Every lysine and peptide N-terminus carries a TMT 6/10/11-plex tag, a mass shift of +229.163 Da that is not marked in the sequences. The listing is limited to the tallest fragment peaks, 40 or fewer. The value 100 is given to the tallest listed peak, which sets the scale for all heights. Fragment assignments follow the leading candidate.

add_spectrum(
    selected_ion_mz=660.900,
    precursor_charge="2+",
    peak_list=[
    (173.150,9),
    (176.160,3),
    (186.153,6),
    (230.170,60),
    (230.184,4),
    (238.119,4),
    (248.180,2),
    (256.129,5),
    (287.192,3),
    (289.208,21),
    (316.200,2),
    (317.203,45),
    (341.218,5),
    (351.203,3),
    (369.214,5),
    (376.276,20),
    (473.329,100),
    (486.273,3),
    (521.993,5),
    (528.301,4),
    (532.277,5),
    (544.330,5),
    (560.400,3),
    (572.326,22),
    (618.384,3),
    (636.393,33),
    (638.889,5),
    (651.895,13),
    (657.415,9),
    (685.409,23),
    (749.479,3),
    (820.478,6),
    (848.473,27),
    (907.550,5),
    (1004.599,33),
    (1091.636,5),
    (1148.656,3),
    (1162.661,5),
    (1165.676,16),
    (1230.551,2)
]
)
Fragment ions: y2 at 473.329; tag ion at 230.170; b1 at 317.203; y7 at 1004.599; y3 at 636.393; b6 at 848.473; b5 at 685.409; b4 at 572.326; a1 at 289.208; y1 at 376.276; precursor-H2O^2+ at 651.895; a5 at 657.415; a6 at 820.478; PGTI internal at 369.214; PGT internal at 256.129; y6 at 907.550; a4 at 544.330; PGTIY internal at 532.277; PGT-H2O internal at 238.119; y4 at 749.479; y3-H2O at 618.384
Interpretation: SPGTIYPK (confidence 99%)
Explained intensity: 84%; Observed mass: 1319.785 Da; Order not fixed by the main ion series: G3-T4

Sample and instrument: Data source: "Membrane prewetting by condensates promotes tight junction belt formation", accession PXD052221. Species of origin: Canis lupus familiaris. Sample details: strain: MDCK-II. The digesting enzyme was trypsin. MS instrument: Orbitrap Fusion Lumos.